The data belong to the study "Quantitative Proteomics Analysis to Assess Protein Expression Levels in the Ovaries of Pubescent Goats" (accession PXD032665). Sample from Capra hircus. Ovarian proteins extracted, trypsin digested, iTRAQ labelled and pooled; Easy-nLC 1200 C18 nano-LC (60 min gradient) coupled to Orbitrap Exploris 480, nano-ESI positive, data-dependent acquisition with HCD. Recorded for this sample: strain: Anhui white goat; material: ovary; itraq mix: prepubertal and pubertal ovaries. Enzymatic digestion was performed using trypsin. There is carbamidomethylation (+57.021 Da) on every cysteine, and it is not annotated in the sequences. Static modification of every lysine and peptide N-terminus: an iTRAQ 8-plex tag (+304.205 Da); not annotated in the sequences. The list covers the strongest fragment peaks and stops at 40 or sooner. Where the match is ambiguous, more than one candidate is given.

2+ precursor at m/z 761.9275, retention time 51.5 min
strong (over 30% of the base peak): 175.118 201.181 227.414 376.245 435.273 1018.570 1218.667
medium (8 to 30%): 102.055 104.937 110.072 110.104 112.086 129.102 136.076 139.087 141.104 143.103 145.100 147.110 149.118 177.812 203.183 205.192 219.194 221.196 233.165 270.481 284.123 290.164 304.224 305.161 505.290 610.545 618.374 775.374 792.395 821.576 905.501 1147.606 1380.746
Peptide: AELLQGGDLFR - 0.99
Mods: only the fixed ones | Precursor error: -3.5 ppm | Explained intensity: 36% | Bond coverage: 6 of 10 | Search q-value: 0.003 | Protein match: BCL2 interacting protein 1 (BNIP1, A0A452DVN7) | Neutral mass: 1521.840 Da | Residues the ladder does not order: Q5-D8, L9-F10
Assignments: 175.118 (y1), 435.273 (y3), 792.395 (y7), 1018.570 (y9), 1147.606 (y10), 376.245 (b1), 505.290 (b2), 618.374 (b3), 305.161 (y2-17), 775.374 (y7-17), 102.055 (imm E), 112.086 (imm R-17)